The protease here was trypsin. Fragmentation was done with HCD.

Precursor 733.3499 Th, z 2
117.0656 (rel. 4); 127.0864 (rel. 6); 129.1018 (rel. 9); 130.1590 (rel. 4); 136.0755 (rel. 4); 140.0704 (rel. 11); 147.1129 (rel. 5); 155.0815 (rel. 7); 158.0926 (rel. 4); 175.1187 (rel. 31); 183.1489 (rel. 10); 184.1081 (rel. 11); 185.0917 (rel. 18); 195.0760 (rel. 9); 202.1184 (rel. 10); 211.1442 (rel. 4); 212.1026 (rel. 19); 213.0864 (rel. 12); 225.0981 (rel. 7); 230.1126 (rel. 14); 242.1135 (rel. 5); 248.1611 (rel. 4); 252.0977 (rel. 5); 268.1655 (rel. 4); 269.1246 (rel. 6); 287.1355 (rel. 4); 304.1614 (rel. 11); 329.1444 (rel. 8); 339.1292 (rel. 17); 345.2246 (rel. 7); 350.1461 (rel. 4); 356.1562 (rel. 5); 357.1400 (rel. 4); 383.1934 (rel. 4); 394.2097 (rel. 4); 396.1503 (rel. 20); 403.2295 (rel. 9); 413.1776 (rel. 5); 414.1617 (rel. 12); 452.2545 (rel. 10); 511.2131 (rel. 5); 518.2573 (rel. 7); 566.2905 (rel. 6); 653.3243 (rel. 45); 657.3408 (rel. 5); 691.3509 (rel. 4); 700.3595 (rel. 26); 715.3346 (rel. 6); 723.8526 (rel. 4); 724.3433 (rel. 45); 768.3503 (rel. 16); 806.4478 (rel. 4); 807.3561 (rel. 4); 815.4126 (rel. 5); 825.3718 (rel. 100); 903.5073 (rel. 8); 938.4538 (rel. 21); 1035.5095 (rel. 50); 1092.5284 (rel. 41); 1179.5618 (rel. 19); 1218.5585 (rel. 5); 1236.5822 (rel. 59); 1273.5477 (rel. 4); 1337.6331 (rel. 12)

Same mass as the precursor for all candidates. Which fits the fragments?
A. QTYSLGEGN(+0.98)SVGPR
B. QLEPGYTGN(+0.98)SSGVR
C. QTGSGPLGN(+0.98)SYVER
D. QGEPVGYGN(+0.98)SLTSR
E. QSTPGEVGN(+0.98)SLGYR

C, sequence QTGSGPLGN(+0.98)SYVER. Matched fragment ions of the b and y series: 4 for A, 2 for B, 16 for C, 2 for D and 2 for E.

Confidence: 0.99
Ions assigned:
m/z 127.0864: int GP-CO
m/z 136.0755: immonium Y
m/z 155.0815: int GP
m/z 158.0926: y1-NH3
m/z 175.1187: y1
m/z 183.1489: int PL-CO
m/z 202.1184: a2
m/z 211.1442: int PL
m/z 212.1026: b2-H2O
m/z 213.0864: b2-NH3
m/z 230.1126: b2
m/z 242.1135: int SGP
m/z 268.1655: int GPL
m/z 269.1246: b3-H2O
m/z 287.1355: b3
m/z 304.1614: y2
m/z 356.1562: b4-H2O
m/z 357.1400: b4-NH3
m/z 383.1934: int PLGN(+0.98)
m/z 403.2295: y3
m/z 413.1776: b5-H2O
m/z 414.1617: b5-NH3
m/z 511.2131: b6-NH3
m/z 518.2573: y9++
m/z 566.2905: y4
m/z 653.3243: y5
m/z 724.3433: precursor-H2O++
m/z 768.3503: y6
m/z 807.3561: y7-H2O
m/z 825.3718: y7
m/z 938.4538: y8
m/z 1035.5095: y9
m/z 1092.5284: y10
m/z 1179.5618: y11
m/z 1236.5822: y12
m/z 1337.6331: y13